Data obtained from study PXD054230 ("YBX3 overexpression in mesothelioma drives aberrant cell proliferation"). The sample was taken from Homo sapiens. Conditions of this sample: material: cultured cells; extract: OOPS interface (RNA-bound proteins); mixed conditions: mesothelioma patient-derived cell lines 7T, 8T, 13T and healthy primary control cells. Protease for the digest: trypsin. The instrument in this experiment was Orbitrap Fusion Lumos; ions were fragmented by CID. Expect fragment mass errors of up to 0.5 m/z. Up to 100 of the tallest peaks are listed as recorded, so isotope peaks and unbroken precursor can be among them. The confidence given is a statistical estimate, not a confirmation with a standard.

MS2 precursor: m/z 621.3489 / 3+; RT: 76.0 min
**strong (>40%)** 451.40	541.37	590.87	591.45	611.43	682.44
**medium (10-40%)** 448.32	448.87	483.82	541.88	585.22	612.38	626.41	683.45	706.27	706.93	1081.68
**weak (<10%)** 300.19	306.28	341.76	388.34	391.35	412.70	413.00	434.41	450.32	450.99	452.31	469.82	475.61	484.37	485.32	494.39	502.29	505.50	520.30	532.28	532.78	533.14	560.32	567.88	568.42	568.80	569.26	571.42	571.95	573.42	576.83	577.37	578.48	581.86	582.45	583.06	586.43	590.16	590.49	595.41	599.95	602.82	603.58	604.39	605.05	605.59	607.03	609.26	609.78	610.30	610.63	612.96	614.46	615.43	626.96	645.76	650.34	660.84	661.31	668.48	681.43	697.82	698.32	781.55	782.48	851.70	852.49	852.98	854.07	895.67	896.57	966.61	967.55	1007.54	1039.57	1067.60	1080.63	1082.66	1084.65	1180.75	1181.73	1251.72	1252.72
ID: [+304.2071]-TVYNLADVAC[+57.0215]K[+304.2071]
Match confidence: very strong, 99%
Monoisotopic mass: 1861.0265 Da | Precursor mass error: -0.9 ppm | Share of listed intensity explained: 55% | Bond coverage: 9 of 10 | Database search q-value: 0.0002 | Source protein: Protein Wnt-5a (WNT5A, P41221) | Organism: Homo sapiens | Observed mass: 1861.025 Da | Residues the ladder does not order: T1-V2
Fragment assignments:
y1	451.40
y2	611.43
y3	682.44
y4	781.55
y5	896.57
y7	1080.63
b2	505.50
b3	668.48
b4	782.48
b5	895.67
b5(2+)	448.32
b6	966.61
b6(2+)	483.82
b7	1081.68
b8	1180.75
b8(2+)	590.87
b9	1251.72
b9(2+)	626.41
b10(2+)	706.27
y1 iso1	452.31
y2 iso1	612.38
y3 iso1	683.45
b7 iso1	1082.66
b8 iso1	1181.73
b9 iso1	1252.72